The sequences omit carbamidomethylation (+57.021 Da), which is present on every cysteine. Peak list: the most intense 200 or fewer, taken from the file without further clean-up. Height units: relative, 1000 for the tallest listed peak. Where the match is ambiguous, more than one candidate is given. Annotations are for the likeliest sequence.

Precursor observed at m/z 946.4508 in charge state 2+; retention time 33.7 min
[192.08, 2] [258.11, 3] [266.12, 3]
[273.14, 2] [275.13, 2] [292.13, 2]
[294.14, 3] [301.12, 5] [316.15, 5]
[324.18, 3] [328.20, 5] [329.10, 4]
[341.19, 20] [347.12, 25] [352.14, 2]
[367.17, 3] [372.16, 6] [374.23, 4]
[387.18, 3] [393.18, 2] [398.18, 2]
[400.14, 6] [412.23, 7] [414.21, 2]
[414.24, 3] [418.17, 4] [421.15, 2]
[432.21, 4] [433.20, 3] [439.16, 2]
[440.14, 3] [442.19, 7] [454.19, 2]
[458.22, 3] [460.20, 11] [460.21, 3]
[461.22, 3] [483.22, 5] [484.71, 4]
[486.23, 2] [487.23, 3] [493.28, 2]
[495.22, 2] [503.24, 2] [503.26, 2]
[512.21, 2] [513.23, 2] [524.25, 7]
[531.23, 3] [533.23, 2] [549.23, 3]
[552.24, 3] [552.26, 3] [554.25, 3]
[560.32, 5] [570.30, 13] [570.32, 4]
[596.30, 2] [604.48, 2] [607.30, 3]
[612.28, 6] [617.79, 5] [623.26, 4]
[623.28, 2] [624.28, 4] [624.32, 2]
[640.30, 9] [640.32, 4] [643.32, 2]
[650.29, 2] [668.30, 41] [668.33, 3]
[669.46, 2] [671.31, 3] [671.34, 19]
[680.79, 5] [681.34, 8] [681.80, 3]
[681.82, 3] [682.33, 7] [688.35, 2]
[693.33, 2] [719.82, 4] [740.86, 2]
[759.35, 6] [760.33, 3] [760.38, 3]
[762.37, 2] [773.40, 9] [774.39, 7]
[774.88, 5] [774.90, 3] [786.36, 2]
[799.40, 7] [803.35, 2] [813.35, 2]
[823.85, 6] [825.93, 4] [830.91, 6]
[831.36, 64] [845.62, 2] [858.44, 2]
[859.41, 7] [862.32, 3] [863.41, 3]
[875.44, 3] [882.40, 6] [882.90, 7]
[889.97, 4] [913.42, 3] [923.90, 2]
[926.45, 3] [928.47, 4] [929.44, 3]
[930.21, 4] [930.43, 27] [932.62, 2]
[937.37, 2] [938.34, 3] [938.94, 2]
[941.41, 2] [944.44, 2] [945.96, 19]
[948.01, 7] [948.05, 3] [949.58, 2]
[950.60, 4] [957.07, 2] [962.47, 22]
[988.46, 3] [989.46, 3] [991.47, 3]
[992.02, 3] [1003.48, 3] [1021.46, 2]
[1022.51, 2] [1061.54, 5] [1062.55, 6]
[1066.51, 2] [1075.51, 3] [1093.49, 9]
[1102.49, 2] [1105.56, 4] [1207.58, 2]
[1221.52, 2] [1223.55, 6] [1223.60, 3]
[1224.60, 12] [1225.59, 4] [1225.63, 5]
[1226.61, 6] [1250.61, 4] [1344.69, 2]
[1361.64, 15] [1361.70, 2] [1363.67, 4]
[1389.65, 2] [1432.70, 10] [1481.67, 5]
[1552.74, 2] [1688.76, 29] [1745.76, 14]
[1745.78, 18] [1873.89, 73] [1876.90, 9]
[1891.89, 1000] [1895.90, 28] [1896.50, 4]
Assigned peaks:
- 341.19: y3 +HGK
- 412.23: y4 +A
- 570.30: y6 +GT
- 671.34: y7 +T
- 799.40: y8 +Q
- 962.47: y9 +Y
- 1061.54: y10 +V
- 1224.60: y11 +Y
- 1361.64: y12 +H
- 681.34: y12++
- 1432.70: y13 +A
- 773.40: y14++ +I
- 830.91: y15++ +D
- 347.12: b4
- 460.20: b5 +I
- 668.30: b7 +AH
- 831.36: b8 +Y
- 930.43: b9 +V
- 1093.49: b10 +Y
- 1688.76: b16
- 1745.78: b17 +G
- 1207.58: y11-NH3
- 442.19: b5-H2O
- 513.23: b6-H2O
- 650.29: b7-H2O
- 813.35: b8-H2O
- 432.21: a5
- 640.30: a7
- 1891.89: parent
- 266.12: AHG internal
- 316.15: SDI internal
- 367.17: GTAH internal
Candidate: GSSDIAHYVYQTGTAHGK, probability 0.99
PTMs: none | Chemical formula: C82H122N24O28 | Calculated mass: 1890.8860 Da | Precursor mass error: +0.5 ppm | Matched intensity: 71% | Source protein: methylmalonate-semialdehyde dehydrogenase (CoA acylating) (CCNA_02357, A0A0H3CA89) | Position in protein: 225-242 | Termini: one end was not made by the enzyme | Order not shown by the fragments: G1-S3, G13-T14

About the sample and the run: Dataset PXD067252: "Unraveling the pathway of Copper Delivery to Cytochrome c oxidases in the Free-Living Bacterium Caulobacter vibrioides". Taxonomy: Caulobacter vibrioides NA1000. Sample details: strain: NA1000; material: whole cells. Peptides were produced with trypsin as the protease. Analysis was carried out on timsTOF Pro.